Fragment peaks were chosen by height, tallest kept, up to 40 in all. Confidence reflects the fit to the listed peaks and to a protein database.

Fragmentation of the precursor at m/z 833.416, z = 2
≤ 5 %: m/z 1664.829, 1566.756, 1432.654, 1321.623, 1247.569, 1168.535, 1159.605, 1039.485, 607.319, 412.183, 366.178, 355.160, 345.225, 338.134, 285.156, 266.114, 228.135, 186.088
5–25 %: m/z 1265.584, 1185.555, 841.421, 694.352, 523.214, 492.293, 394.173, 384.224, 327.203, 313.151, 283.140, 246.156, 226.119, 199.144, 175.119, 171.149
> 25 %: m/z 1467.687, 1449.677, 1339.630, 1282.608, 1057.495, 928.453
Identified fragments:
y1 +R	175.12
y2 +A	246.16
y3 +V	345.23
y4 +F	492.29
y5 +D	607.32
y6 +S	694.35
y7 +F	841.42
y8 +S	928.45
y9 +E	1057.50
y10 +Q	1185.56
y11 +P	1282.61
y12 +G	1339.63
y13 +Q	1467.69
y14 +V	1566.76
b2 +VV	199.14
b3 +Q	327.20
b4 +G	384.22
y9-H2O	1039.49
y10-NH3	1168.54
y11-NH3	1265.58
y13-H2O	1449.68
a2	171.15
int(QG)	186.09
int(PQ)	226.12
int(VQ)	228.14
int(QGP)	283.14
int(VQG)	285.16
int(PQE)	355.16
int(GPQE)	412.18
Best candidate: VVQGPQESFSDFVAR
How sure: very strong
Mods: none | Formula: C74H112N20O24 | Theoretical neutral mass: 1664.8158 Da | Matched intensity: 92% | Bonds covered: 14 of 14 | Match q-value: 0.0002 | Source protein: human endogenous retrovirus K endopeptidase (gag, Q61213) | Protein's organism: Mus musculus | Measured neutral mass: 1664.817 Da

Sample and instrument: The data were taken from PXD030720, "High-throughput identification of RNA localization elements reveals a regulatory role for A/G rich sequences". Taxonomy: Mus musculus. Sample conditions: material: RNA pull-down eluate from differentiated neuronal cell lysate; extract: desthiobiotinylated RNA affinity purification. Cleaved with trypsin. Tandem mass spectra were obtained on Q Exactive HF. The software merged each recognised isotope cluster into one peak at charge 1.